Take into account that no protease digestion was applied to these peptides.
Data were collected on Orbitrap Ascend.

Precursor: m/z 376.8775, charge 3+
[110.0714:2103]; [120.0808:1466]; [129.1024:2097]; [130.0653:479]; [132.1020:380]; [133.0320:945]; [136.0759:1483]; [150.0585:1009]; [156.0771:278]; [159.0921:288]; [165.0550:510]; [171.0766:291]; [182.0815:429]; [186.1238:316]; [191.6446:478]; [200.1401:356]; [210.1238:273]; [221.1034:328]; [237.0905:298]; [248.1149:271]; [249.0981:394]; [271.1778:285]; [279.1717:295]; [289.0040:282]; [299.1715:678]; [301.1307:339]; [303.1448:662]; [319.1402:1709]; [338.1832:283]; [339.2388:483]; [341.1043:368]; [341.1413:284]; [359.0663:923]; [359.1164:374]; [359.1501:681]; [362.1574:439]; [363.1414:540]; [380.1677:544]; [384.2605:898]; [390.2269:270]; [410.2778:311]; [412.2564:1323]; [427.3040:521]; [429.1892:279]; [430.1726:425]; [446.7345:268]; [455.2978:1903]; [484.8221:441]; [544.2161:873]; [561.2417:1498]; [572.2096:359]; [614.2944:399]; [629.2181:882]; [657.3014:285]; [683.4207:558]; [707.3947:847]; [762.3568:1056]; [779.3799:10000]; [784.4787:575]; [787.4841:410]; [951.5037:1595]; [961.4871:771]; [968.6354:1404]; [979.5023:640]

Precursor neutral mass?
Multiplying (m/z − 1.00728) by 3 gives a neutral mass of 1127.611 Da.

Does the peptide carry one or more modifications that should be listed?
None.

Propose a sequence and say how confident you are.
#1 AKAALLNQHY [near certain, 99%]

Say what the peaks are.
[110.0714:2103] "imm. H"; [120.0808:1466] "?"; [129.1024:2097] "?"; [130.0653:479] "?"; [132.1020:380] "?"; [133.0320:945] "?"; [136.0759:1483] "imm. Y"; [150.0585:1009] "?"; [156.0771:278] "?"; [159.0921:288] "?"; [165.0550:510] "?"; [171.0766:291] "?"; [182.0815:429] "y1"; [186.1238:316] "?"; [191.6446:478] "?"; [200.1401:356] "b2"; [210.1238:273] "?"; [221.1034:328] "?"; [237.0905:298] "?"; [248.1149:271] "?"; [249.0981:394] "?"; [271.1778:285] "b3"; [279.1717:295] "?"; [289.0040:282] "?"; [299.1715:678] "?"; [301.1307:339] "y2-H2O"; [303.1448:662] "?"; [319.1402:1709] "y2"; [338.1832:283] "?"; [339.2388:483] "?"; [341.1043:368] "?"; [341.1413:284] "?"; [359.0663:923] "?"; [359.1164:374] "?"; [359.1501:681] "?"; [362.1574:439] "?"; [363.1414:540] "?"; [380.1677:544] "internal NQH"; [384.2605:898] "internal KAAL"; [390.2269:270] "?"; [410.2778:311] "?"; [412.2564:1323] "internal ALLN"; [427.3040:521] "a5"; [429.1892:279] "y3-H2O"; [430.1726:425] "y3-NH3"; [446.7345:268] "?"; [455.2978:1903] "b5"; [484.8221:441] "?"; [544.2161:873] "y4-NH3"; [561.2417:1498] "y4"; [572.2096:359] "?"; [614.2944:399] "?"; [629.2181:882] "?"; [657.3014:285] "y5-NH3"; [683.4207:558] "?"; [707.3947:847] "?"; [762.3568:1056] "?"; [779.3799:10000] "?"; [784.4787:575] "?"; [787.4841:410] "?"; [951.5037:1595] "?"; [961.4871:771] "?"; [968.6354:1404] "?"; [979.5023:640] "?"